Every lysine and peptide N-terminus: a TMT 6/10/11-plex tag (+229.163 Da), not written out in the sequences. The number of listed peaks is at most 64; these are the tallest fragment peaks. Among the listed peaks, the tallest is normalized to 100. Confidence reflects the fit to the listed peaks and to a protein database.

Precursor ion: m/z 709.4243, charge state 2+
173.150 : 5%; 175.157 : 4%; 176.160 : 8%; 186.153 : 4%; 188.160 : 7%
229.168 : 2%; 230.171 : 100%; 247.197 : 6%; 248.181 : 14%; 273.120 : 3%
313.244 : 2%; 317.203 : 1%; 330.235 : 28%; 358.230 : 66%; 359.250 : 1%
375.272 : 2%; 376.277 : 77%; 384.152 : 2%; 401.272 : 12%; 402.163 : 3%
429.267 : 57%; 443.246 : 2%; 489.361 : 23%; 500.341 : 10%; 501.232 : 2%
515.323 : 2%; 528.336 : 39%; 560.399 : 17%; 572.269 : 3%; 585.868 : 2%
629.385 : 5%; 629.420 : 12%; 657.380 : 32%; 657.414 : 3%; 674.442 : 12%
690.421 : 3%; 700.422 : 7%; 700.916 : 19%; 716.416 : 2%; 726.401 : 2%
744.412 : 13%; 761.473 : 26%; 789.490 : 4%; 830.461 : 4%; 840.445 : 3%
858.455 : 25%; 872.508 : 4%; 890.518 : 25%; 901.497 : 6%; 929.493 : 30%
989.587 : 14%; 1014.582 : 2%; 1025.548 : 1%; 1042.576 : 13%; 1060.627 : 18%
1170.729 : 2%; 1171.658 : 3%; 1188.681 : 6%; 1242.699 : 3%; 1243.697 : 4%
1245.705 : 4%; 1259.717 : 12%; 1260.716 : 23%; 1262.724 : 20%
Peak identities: y1 +K at 376.277, y2 +I at 489.361, y3 +A at 560.399, y4 +N at 674.442, y5 +S at 761.473, y6 +E at 890.518, y7 +V at 989.587, y8 +A at 1060.627, b1 +Q at 358.230, b2 +A at 429.267, b3 +V at 528.336, b4 +E at 657.380, b5 +S at 744.412, b6 +N at 858.455, b7 +A at 929.493, b8 +I at 1042.576, y1-NH3 at 359.250, y4-NH3 at 657.414, y6-H2O at 872.508, b5-H2O at 726.401, b6-H2O at 840.445, b8-NH3 at 1025.548, a1 at 330.235, a2 at 401.272, a3 at 500.341, a4 at 629.385, a5 at 716.416, a6 at 830.461, a7 at 901.497, a8 at 1014.582, precursor-H2O 2+ at 700.422, precursor-NH3 2+ at 700.916, int. SNA at 273.120, int. ESNA at 402.163, cleaved tag at 230.171
Ranking:
* QAVESNAIK 0.99
Mods: only the fixed ones
Formula: C56[13C]8H110N14[15N]2O19
Monoisotopic mass: 1416.8342 Da
Intensity explained: 81%
Bond coverage: 8 of 8
From protein: IP06473p (Dmel\CG14130, Q9VTP1)
Location: 20-28
Organism: Drosophila melanogaster
Precursor neutral mass: 1416.834 Da
Order not shown by the fragments: none

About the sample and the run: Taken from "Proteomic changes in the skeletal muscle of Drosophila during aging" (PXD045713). In terms of species, the sample is from Drosophila melanogaster. Experimental condition: run type: fraction series; strain: w1118; material: thorax (skeletal muscle), male; mixed conditions: age 1 week and 8 weeks; fraction: 13. The protease here was trypsin. Instrument and fragmentation method: Orbitrap Fusion, HCD.